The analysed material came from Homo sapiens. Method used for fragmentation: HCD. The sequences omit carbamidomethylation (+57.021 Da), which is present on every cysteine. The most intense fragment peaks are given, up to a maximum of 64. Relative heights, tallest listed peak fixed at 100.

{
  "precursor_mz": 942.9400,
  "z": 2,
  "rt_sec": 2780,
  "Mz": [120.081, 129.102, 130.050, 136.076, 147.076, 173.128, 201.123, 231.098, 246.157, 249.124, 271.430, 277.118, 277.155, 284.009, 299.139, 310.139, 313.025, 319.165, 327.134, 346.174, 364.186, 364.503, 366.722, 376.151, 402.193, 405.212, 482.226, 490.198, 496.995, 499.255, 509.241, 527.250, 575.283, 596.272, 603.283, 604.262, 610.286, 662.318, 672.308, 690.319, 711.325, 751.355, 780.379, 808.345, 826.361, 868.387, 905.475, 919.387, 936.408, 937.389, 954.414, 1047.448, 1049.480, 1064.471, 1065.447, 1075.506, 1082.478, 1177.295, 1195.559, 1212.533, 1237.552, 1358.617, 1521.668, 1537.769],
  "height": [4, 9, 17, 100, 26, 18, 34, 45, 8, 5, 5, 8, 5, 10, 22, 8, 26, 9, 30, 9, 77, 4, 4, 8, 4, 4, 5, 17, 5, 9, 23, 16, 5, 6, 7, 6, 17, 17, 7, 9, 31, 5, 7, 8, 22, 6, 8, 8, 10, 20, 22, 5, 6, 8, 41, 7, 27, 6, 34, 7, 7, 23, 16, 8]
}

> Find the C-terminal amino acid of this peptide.
Glutamine (Q).

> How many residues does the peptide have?
15 amino acid residues.

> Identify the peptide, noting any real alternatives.
SLYYYIQQDTKGDYQ, 0.99

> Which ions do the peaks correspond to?
y1-NH3 = 130.05; Imm-Y = 136.08; y1 = 147.08; a2 = 173.13; b2 = 201.12; int(LY) = 277.16; int(YY-CO) = 299.14; y2 = 310.14; int(YY) = 327.13; b3-H2O = 346.17; b3 = 364.19; int(YIQ) = 405.21; int(YYY) = 490.20; a4 = 499.26; b4-H2O = 509.24; b4 = 527.25; int(LYYY) = 603.28; y5 = 610.29; a5 = 662.32; b5-H2O = 672.31; b5 = 690.32; y6 = 711.33; y7-H2O = 808.35; y7 = 826.36; y8-H2O = 936.41; y8-NH3 = 937.39; y8 = 954.41; y9-H2O = 1064.47; y9-NH3 = 1065.45; y9 = 1082.48; y10 = 1195.56; y11 = 1358.62; y12 = 1521.67

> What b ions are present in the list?
b2, b3, b4 and b5.

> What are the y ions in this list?
y1, y2, y5, y6, y7, y8, y9, y10, y11 and y12.

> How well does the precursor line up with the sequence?
The expected m/z is 942.9362, making the error +4.1 ppm.

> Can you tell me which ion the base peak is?
What appears at m/z 136.076 is Imm-Y, namely the immonium ion of tyrosine.